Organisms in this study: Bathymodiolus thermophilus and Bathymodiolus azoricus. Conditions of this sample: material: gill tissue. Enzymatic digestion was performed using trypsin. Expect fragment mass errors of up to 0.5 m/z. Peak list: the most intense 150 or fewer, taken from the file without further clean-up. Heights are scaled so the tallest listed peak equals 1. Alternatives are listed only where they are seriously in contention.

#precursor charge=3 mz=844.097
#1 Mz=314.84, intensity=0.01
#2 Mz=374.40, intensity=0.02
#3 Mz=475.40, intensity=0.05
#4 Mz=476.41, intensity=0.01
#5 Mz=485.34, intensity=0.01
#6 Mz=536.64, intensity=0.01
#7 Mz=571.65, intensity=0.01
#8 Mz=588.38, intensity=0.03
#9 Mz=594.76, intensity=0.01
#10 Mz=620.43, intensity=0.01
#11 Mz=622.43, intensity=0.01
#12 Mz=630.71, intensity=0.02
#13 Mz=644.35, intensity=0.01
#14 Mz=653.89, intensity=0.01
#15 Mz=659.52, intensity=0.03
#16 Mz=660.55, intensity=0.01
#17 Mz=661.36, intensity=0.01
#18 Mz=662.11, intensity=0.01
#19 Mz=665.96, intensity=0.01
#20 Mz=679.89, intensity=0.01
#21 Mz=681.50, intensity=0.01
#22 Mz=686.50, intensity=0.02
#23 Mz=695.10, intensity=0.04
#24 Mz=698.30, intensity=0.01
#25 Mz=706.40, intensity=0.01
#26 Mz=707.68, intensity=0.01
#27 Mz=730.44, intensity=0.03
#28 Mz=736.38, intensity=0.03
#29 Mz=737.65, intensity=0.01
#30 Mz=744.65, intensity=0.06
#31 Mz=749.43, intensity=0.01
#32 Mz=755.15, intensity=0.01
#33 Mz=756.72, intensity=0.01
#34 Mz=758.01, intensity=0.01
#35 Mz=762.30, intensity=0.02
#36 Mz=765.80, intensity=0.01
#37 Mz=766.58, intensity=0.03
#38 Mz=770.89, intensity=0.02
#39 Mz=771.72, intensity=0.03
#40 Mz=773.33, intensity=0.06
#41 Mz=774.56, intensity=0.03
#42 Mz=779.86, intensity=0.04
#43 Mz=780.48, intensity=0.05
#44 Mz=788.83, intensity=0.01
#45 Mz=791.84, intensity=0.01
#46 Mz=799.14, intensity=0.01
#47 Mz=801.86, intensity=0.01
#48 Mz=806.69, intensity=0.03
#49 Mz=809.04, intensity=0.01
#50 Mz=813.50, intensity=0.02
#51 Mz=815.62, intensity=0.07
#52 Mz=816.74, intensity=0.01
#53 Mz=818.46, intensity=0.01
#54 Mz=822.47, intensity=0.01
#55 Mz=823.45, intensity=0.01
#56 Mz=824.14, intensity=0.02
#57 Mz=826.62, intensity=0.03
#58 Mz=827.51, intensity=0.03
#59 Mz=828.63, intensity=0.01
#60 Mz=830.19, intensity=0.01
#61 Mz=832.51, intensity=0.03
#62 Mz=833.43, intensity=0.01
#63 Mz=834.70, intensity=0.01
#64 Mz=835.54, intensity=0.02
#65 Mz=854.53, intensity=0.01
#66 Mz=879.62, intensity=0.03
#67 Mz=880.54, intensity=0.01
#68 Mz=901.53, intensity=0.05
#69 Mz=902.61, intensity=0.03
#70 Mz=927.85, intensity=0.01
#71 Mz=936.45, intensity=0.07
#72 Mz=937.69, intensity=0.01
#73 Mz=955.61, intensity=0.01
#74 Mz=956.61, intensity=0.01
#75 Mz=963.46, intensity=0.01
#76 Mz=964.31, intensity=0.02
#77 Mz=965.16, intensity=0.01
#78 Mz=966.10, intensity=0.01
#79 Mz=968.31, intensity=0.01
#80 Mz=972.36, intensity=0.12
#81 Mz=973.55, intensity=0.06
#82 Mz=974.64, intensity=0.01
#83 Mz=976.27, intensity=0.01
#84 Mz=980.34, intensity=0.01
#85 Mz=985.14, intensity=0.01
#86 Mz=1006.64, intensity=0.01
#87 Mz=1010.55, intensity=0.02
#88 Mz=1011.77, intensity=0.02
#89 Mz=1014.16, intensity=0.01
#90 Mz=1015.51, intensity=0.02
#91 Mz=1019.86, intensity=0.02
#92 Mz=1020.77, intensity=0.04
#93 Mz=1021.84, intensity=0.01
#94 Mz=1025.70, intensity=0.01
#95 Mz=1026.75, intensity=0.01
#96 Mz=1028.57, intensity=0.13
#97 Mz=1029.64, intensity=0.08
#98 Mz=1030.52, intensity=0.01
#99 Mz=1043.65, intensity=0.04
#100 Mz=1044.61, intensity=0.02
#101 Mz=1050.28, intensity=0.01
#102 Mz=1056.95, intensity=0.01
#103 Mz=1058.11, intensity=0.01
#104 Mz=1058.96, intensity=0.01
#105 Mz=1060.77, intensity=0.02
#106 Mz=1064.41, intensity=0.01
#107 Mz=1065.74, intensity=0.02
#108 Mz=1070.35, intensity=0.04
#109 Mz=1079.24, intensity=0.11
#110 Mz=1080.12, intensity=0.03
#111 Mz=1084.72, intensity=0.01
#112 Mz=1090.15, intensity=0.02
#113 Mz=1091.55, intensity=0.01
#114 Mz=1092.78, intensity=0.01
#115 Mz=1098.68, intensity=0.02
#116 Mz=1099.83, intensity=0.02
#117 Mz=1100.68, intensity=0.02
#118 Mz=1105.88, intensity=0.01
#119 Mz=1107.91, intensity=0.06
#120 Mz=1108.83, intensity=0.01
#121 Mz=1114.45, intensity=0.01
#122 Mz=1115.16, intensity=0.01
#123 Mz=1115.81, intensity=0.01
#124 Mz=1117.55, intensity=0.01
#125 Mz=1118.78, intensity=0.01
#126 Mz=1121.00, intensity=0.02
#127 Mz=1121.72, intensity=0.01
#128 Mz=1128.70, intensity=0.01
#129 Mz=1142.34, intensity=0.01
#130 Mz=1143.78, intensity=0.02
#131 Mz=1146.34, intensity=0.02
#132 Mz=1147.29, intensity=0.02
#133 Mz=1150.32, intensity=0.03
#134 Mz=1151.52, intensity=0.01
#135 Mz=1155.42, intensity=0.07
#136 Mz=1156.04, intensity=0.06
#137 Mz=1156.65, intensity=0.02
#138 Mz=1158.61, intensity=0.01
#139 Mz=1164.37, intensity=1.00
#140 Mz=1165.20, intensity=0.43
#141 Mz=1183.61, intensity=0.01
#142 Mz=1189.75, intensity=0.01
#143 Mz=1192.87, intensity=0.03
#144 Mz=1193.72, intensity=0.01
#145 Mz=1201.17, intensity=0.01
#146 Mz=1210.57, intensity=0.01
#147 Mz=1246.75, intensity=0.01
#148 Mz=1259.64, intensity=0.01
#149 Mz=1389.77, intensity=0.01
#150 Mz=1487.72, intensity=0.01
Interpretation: TDASTNADNKVAAEVAAQNAITGIGK 0.99
PTMs: none | Theoretical neutral mass: 2529.2671 Da | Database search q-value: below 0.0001 | Residues the ladder does not order: T1-E14
Peak assignments: [(1164.37, "b24(2+)"), (972.36, "b20(2+) or y10"), (1079.24, "b22(2+)"), (936.45, "b19(2+)"), (815.62, "b17(2+)"), (773.33, "y8"), (744.65, "b15(2+)"), (1107.91, "b23(2+)"), (475.40, "y5"), (901.53, "y9"), (1043.65, "y11"), (695.10, "b14(2+)"), (779.86, "b16(2+)"), (659.52, "y7"), (588.38, "y6"), (1192.87, "b25(2+)"), (879.62, "b18(2+)"), (902.61, "y9 iso1"), (374.40, "y4"), (1044.61, "y11 iso1"), (660.55, "y7 iso1"), (476.41, "y5 iso1")]